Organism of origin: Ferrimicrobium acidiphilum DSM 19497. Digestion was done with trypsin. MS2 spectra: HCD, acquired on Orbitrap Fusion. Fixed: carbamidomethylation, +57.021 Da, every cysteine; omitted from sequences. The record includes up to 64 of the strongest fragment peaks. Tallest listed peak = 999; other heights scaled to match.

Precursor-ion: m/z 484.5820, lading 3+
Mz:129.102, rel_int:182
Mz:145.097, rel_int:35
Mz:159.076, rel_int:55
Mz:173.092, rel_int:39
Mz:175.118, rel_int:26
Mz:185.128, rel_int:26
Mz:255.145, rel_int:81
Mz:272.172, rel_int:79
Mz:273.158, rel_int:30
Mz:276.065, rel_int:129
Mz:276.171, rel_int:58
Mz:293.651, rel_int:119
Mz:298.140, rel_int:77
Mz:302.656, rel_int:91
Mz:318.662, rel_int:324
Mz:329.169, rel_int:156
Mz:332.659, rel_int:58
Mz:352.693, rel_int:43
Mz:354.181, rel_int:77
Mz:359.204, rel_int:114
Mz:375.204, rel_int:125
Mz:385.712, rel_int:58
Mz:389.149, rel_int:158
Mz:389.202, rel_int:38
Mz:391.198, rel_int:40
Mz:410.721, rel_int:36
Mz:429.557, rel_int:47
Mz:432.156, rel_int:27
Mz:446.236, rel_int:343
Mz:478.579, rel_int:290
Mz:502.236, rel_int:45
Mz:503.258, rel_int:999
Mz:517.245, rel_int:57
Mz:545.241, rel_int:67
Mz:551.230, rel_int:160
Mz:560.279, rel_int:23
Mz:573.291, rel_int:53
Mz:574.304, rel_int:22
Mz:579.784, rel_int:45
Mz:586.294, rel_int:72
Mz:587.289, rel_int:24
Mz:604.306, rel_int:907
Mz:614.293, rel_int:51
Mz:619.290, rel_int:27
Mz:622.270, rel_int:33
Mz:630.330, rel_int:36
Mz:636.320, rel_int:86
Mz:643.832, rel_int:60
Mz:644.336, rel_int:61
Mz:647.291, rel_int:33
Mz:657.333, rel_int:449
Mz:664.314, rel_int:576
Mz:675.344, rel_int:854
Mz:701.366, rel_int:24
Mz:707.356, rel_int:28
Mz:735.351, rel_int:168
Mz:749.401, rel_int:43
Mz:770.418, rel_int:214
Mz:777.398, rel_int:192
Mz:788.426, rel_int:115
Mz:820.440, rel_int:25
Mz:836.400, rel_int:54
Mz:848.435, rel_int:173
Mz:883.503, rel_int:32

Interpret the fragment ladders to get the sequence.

Given a precursor m/z of 484.5820 and a charge of 3+, the neutral mass equals 1450.724 Da.

Starting from water plus a proton (19.018), the y series reads from the C-terminus:
y1 175.118: +156.100 = R
y2 272.172: +97.054 = P
y3 359.204: +87.032 = S
y4 446.236: +87.032 = S
y5 503.258: +57.022 = G
y6 604.306: +101.048 = T
y7 675.344: +71.038 = A
y8 788.426: +113.082 = L/I
Gap between the last y ion and the whole peptide (MH+): 663.31 = a stretch that the mass alone does not identify

Take a proton (1.007) as the start and read the b series from the N-terminus:
b2 276.171: +275.164 = a gap consistent with F + K
b3 391.198: +115.027 = D
b4 551.230: +160.032 = C(+57.02)
b5 664.314: +113.084 = L/I
b6 777.398: +113.084 = L/I
b7 848.435: +71.037 = A

Reading, N- to C-terminus: {275.164}DCLLATGSSPR (unresolved stretches are given as masses). Each L may be isoleucine.

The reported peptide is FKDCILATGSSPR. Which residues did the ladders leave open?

The gap of 275.164 is FK, calculated 275.163.
The whole peptide comes to 1450.724 Da, against 1450.724 measured.

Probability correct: 99%
Annotation:
- internal-AT-CO, 145.097
- internal-TG, 159.076
- internal-AT, 173.092
- y1, 175.118
- internal-LA, 185.128
- y2-NH3, 255.145
- y2, 272.172
- internal-DC, 276.065
- b2, 276.171
- y6-H2O++, 293.651
- y6++, 302.656
- y7-H2O++, 329.169
- b5++, 332.659
- y3, 359.204
- y8-H2O++, 385.712
- internal-DCI, 389.149
- b6++, 389.202
- b3, 391.198
- y4, 446.236
- prec-H2O+++, 478.579
- internal-DCIL, 502.236
- y5, 503.258
- internal-KDCI, 517.245
- b4, 551.230
- y11-H2O++, 579.784
- y6-H2O, 586.294
- y6, 604.306
- a5, 636.320
- y12-H2O++, 643.832
- y12-H2O++ isotope, 644.336
- b5-NH3, 647.291
- y7-H2O, 657.333
- b5, 664.314
- y7, 675.344
- a6, 749.401
- y8-H2O, 770.418
- b6, 777.398
- y8, 788.426
- a7, 820.440
- b7, 848.435
- y9-H2O, 883.503